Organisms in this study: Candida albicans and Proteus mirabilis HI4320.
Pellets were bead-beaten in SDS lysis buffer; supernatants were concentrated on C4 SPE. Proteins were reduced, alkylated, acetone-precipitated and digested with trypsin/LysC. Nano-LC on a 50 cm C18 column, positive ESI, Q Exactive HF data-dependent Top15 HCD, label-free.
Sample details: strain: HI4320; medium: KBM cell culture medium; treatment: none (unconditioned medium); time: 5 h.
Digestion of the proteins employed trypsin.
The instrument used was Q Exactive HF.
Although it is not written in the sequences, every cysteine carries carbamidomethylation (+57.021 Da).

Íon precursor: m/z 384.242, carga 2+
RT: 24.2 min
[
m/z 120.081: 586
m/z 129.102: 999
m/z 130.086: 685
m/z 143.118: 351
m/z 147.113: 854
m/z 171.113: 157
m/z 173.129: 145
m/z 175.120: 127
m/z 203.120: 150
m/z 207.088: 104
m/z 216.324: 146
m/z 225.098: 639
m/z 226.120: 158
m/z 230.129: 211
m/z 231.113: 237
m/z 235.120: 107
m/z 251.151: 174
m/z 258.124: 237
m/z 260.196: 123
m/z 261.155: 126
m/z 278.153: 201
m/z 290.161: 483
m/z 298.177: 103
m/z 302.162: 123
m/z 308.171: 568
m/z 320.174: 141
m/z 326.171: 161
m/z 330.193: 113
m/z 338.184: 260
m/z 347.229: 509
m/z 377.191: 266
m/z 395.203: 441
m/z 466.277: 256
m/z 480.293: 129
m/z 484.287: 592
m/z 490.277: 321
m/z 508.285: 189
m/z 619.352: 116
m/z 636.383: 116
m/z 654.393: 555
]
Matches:
1) LGIHSLK: 0.99
Modified residues: none
Molecular formula: C35H62N10O9
Protein match: Conjugal transfer protein (pilX10, B1VJ55)
Neutral mass: 766.469 Da
Order taken from the database: none
What each peak is: 129.102: y1-H2O; 130.086: y1-NH3; 143.118: a2; 147.113: y1; 171.113: b2; 260.196: y2; 308.171: internal GIH; 320.174: internal IHS-H2O; 338.184: internal IHS; 347.229: y3; 395.203: internal GIHS; 466.277: y4-H2O; 480.293: a5; 484.287: y4; 490.277: b5-H2O; 508.285: b5; 636.383: y6-H2O; 654.393: y6